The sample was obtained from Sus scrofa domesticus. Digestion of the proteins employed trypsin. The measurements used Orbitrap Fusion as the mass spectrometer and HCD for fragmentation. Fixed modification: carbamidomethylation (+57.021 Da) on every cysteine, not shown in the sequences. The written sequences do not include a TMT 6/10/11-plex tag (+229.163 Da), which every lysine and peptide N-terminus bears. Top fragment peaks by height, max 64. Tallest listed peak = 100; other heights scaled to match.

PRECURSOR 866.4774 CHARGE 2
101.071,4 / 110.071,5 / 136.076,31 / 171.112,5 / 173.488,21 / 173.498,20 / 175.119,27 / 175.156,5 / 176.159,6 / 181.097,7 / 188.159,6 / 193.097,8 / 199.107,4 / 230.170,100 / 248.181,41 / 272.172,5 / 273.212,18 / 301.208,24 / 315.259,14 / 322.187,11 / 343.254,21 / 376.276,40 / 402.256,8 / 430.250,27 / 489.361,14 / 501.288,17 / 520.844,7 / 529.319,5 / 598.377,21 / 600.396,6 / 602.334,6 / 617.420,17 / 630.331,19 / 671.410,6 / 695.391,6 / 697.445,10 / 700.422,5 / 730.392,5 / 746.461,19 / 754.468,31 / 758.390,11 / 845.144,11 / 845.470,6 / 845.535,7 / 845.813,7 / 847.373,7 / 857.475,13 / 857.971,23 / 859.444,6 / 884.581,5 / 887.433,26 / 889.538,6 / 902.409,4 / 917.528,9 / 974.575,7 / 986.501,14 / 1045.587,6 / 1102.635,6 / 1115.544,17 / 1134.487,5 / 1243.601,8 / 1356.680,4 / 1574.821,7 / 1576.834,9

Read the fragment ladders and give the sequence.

The 2+ precursor at m/z 866.4774 corresponds to a neutral mass of 1730.940 Da.

y series | from C-terminus | start H2O + H+ (19.018):
y1 376.276: +357.258 = K(+229.16)
y2 489.361: +113.085 = L/I
y3 617.420: +128.059 = Q
y4 746.461: +129.041 = E
y5 845.535: +99.074 = V
y6 974.575: +129.040 = E
y7 1102.635: +128.060 = Q
Gap from the last y ion to MH+: 629.31 = an unread stretch

b-ion series, N-terminus onward, starting at 1.007 (a proton):
b1 301.208: +300.201 = A with the terminal +229.16
b2 430.250: +129.042 = E
b3 501.288: +71.038 = A
b4 630.331: +129.043 = E
b5 758.390: +128.059 = Q
b6 887.433: +129.043 = E
b7 986.501: +99.068 = V
b8 1115.544: +129.043 = E
b9 1243.601: +128.057 = Q
b10 1356.680: +113.079 = L/I
Subtract the last b ion from the whole peptide (MH+, less water): 357.26 = K(+229.16)

The matching peptide is AEAEQEVEQLK; 1730.946 Da is its calculated mass. The ladders do not distinguish L from I.

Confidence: very strong
Fragment ions:
m/z 101.071: imm. Q
m/z 230.170: cleaved tag
m/z 273.212: a1
m/z 301.208: b1
m/z 376.276: y1
m/z 402.256: a2
m/z 430.250: b2
m/z 489.361: y2
m/z 501.288: b3
m/z 600.396: y3-NH3
m/z 602.334: a4
m/z 617.420: y3
m/z 630.331: b4
m/z 730.392: a5
m/z 746.461: y4
m/z 758.390: b5
m/z 845.535: y5
m/z 857.475: precursor-H2O++
m/z 857.971: precursor-NH3++
m/z 887.433: b6
m/z 974.575: y6
m/z 986.501: b7
m/z 1102.635: y7
m/z 1115.544: b8
m/z 1243.601: b9
m/z 1356.680: b10